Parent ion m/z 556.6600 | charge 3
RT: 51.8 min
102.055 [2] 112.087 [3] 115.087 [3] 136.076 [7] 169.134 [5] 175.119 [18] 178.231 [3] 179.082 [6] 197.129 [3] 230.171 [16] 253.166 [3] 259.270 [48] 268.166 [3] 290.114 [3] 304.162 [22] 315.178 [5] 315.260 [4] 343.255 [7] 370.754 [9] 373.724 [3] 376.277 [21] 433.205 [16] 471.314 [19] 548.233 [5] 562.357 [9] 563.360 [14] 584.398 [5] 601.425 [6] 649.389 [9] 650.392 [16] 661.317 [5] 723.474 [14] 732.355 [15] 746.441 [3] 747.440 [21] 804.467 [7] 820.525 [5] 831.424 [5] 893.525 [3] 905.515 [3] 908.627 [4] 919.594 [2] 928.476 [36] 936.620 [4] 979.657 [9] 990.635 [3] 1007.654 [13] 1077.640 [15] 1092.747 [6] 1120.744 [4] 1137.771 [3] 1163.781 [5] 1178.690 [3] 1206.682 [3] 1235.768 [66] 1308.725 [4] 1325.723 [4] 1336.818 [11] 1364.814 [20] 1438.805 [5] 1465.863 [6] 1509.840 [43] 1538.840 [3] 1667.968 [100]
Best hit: (tmt)-IQLRPVAIDEER, probability 99%
Mods: a TMT 6/10/11-plex tag on the N-terminus
Elemental formula: C70[13C]4H127N20[15N]O22
Calculated monoisotopic mass: 1666.9569 Da
Intensity explained: 62%
Bonds covered: 11 of 11
Protein: Dihydrolipoyllysine-residue succinyltransferase component of 2-oxoglutarate dehydrogenase complex (odhB, P16263)
Taxon: Bacillus subtilis
Observed mass: 1666.958 Da
Residues whose order the peaks leave open: none
Fragment annotation: immonium E at 102.055, immonium R-NH3 at 112.087, internal PV-CO at 169.134, y1 at 175.119, internal PV at 197.129, intact tag at 230.171, internal PVA at 268.166, y2 at 304.162, a1 at 315.260, b1 at 343.255, b4++ at 370.754, y3 at 433.205, b2 at 471.314, y4 at 548.233, b3 at 584.398, y5 at 661.317, b4-NH3 at 723.474, y6 at 732.355, b5-NH3 at 820.525, y7 at 831.424, a6 at 908.627, b6-NH3 at 919.594, y8 at 928.476, b6 at 936.620, a7 at 979.657, b7-NH3 at 990.635, b7 at 1007.654, a8 at 1092.747, b8 at 1120.744, b9 at 1235.768, y11 at 1325.723, a10 at 1336.818, b10 at 1364.814, prec at 1667.968

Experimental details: This sample is of Bacillus subtilis PY79 origin. The sample: strain: PY79; material: mature spores; extract: high pH reversed-phase peptide fraction; fraction: 4. The sample was digested using trypsin. Instrument of acquisition: Orbitrap Fusion.